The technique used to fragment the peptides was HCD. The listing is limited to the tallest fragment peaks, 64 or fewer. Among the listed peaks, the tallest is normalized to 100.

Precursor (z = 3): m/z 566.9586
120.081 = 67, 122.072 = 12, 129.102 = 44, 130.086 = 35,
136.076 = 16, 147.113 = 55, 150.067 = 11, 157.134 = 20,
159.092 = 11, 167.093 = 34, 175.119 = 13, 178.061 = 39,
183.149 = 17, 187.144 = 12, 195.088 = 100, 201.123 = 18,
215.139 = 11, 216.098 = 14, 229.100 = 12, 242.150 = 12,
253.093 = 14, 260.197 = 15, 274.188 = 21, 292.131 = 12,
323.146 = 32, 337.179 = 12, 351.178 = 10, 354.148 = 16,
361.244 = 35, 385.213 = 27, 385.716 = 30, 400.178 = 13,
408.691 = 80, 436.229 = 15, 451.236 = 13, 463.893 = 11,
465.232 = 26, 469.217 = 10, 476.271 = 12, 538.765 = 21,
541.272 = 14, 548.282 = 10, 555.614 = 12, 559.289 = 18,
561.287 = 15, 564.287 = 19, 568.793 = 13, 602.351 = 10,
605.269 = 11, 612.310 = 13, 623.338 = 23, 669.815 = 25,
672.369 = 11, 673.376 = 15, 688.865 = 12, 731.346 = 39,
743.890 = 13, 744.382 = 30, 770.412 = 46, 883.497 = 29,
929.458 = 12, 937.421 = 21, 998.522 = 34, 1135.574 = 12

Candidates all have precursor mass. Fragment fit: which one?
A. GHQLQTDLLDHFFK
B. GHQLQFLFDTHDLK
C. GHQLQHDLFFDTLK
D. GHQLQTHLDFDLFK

Pick C, GHQLQHDLFFDTLK.

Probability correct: 0.99
What each peak is: 147.113 [y(1)], 260.197 [y(2)], 361.244 [y(3)], 476.271 [y(4)], 623.338 [y(5)], 770.412 [y(6)], 883.497 [y(7)], 998.522 [y(8)], 1135.574 [y(9)], 688.865 [y(11)++], 195.088 [b(2)], 323.146 [b(3)], 436.229 [b(4)], 564.287 [b(5)], 351.178 [b(6)++], 408.691 [b(7)++], 929.458 [b(8)], 465.232 [b(8)++], 538.765 [b(9)++], 612.310 [b(10)++], 669.815 [b(11)++], 129.102 [y(1)-H2O], 130.086 [y(1)-NH3], 559.289 [y(9)-H2O++], 743.890 [y(12)-H2O++], 744.382 [y(12)-NH3++], 400.178 [b(7)-NH3++], 167.093 [a(2)], 561.287 [precursor-NH3+++], 187.144 [int(TL-CO)], 215.139 [int(TL)], 242.150 [int(QL)], 253.093 [int(HD)], 120.081 [F immonium]